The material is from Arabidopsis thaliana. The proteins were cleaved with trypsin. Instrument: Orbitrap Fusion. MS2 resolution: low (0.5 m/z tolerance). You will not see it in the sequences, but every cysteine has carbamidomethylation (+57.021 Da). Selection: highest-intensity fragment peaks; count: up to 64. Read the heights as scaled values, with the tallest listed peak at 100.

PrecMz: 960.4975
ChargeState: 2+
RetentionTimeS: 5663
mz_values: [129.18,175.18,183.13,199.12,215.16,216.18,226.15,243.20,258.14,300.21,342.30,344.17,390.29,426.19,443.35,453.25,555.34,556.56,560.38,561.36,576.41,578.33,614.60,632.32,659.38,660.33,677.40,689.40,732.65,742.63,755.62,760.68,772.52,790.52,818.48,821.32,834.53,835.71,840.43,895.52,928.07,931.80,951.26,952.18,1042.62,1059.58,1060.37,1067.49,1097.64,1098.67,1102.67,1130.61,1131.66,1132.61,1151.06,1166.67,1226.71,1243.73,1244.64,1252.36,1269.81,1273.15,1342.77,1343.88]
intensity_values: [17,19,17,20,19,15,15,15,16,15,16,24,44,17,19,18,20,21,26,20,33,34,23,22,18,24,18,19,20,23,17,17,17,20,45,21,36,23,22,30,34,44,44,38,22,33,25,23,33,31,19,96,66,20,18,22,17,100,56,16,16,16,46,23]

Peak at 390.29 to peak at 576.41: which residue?
A difference of 186.12 is observed; it matches tryptophan (W), residue mass 186.08.

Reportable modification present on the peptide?
No, none.

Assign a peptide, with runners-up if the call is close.
* SFTNQVIAQLELWNEK (prob. 99%)

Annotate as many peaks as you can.
- y10+, 1243.73
- y9+, 1130.61
- y9+ isotope, 1131.66
- y10+ isotope, 1244.64
- y11+, 1342.77
- y6+, 818.48
- y3+, 390.29
- prec-H2O++, 951.26
- b5+, 578.33
- y8+, 1059.58
- y4+, 576.41
- b5-H2O+, 560.38
- b6-NH3+, 660.33
- y11+ isotope, 1343.88
- y8-NH3+, 1042.62
- b7+, 790.52
- y5+, 689.40
- b10+, 1102.67
- b6-H2O+, 659.38
- b6+, 677.40
- b7-H2O+, 772.52
- y1-H2O+, 129.18
- y10-NH3+, 1226.71
- y2-H2O+, 258.14

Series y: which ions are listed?
y3, y4, y5, y6, y8, y9, y10 and y11.